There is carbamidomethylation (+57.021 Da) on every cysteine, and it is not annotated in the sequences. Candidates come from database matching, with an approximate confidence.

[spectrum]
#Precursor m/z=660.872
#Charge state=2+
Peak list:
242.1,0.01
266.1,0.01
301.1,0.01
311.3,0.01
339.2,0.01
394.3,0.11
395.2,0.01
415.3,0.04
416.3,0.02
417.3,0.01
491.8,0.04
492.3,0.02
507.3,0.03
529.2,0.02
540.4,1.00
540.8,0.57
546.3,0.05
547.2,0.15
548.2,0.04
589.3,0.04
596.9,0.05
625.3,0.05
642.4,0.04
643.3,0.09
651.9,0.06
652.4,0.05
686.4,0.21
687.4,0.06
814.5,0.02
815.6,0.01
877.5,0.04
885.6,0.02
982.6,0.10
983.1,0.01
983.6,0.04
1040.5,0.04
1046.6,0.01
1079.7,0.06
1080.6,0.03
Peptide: GALPPAKPTGQQR
P(correct): 99%
Lower-ranked matches: none
Modified residues: none
Elemental formula: C57H97N19O17
Theoretical neutral mass: 1319.7310 Da
Cleavages seen: 7 of 12
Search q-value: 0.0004
Source protein: Carboxysome shell protein (BAE27_10680, A0A1E7YL28)
Residues: 170-182
Taxon: Acidithiobacillus caldus
Marked peaks:
- y9^2+, 491.8
- b6, 507.3
- y10^2+, 540.4
- y5, 589.3
- y11^2+, 596.9
- prec-18^2+, 651.9
- y6, 686.4
- y6 isotope, 687.4
- y8, 885.6
- y9, 982.6
- y10, 1079.7
- y10 isotope, 1080.6

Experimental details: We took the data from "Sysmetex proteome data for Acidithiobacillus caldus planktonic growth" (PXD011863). Sample origin: Acidithiobacillus caldus. Experimental condition: material: planktonic cells. Protease for the digest: trypsin. Run on LTQ Orbitrap Elite. MS2 resolution: low (0.5 m/z tolerance).